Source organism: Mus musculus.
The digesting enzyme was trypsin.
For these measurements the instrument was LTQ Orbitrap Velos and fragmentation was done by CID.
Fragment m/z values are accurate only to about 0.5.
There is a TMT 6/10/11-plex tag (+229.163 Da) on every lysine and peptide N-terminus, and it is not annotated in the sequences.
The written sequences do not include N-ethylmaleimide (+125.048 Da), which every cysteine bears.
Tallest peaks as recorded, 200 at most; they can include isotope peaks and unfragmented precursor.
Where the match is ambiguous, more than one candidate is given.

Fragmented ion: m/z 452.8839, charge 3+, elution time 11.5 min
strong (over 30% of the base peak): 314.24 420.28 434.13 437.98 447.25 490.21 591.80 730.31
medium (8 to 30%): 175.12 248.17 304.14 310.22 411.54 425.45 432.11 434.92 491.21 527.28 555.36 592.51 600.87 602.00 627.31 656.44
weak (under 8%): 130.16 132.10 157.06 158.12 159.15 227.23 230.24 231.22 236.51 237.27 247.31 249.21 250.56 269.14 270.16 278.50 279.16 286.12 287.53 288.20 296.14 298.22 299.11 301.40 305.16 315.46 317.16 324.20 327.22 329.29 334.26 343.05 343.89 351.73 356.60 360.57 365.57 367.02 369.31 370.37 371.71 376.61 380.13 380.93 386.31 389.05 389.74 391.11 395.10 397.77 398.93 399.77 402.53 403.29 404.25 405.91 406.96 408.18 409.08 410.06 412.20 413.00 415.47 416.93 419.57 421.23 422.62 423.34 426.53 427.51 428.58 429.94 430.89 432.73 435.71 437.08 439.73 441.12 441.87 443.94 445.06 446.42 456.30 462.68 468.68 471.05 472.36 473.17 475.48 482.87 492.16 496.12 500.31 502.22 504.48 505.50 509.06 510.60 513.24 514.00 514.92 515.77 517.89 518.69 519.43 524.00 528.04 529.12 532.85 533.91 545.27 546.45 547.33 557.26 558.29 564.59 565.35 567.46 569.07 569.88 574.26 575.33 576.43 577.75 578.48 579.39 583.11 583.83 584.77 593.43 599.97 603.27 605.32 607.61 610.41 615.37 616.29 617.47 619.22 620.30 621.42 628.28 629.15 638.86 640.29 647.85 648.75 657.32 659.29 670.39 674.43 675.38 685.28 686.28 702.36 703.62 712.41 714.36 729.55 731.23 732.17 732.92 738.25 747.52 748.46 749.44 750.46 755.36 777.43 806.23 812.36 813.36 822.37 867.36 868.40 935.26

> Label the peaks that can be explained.
y1 at 175.12, y2 at 304.14, y3 at 490.21, y4 at 627.31, y4++ at 314.24, b4 at 730.31, b5 at 867.36, b5++ at 434.13, b7++ at 591.80, b5-H2O++ at 425.45, a3 at 574.26, b6++ or b2-H2O at 527.28, parent-H2O+++ at 447.25, immonium W at 159.15, y3 13C at 491.21, y4 13C at 628.28, b4 13C at 731.23, b5 13C at 868.40

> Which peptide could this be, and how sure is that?
CSGQHWER
ID confidence: confident

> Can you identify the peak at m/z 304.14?
The peak at m/z 304.14 is the ion y2, which here means the last 2 residues (ER), charge 1+.

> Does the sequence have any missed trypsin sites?
It has none.